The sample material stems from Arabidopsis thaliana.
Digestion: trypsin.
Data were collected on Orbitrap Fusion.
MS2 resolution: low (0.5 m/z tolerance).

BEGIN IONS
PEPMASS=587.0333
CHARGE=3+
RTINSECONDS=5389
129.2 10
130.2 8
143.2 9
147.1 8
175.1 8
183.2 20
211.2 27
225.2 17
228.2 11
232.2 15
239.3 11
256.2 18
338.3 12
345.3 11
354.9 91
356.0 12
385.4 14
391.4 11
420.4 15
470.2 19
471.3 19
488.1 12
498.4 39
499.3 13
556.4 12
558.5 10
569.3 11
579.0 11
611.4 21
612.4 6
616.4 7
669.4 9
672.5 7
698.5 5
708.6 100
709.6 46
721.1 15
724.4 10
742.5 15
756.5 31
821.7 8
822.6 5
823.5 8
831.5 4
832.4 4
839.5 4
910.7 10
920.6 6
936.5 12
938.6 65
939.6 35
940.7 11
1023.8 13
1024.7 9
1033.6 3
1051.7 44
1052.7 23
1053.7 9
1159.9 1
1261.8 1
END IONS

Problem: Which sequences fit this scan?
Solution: ETLRIEPVIPLLIPR
Confidence: very strong, 99%

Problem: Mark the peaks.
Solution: 175.1 (y1) | 385.4 (y3) | 498.4 (y4) | 611.4 (y5) | 708.6 (y6) | 354.9 (y6^2+) | 821.7 (y7) | 742.5 (b6) | 839.5 (b7) | 420.4 (b7^2+) | 938.6 (b8) | 470.2 (b8^2+) | 1051.7 (b9) | 1261.8 (b11) | 724.4 (b6-H2O) | 1033.6 (b9-H2O) | 499.3 (y4 13C) | 612.4 (y5 13C) | 709.6 (y6 13C) | 939.6 (b8 13C) | 1052.7 (b9 13C)

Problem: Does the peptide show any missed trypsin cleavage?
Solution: 1, C-terminal to R4.

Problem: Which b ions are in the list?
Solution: b6, b7, b8, b9 and b11.

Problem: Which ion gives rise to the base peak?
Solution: Peak at m/z 708.6, assigned y6: the last 6 residues (PLLIPR), charge 1+.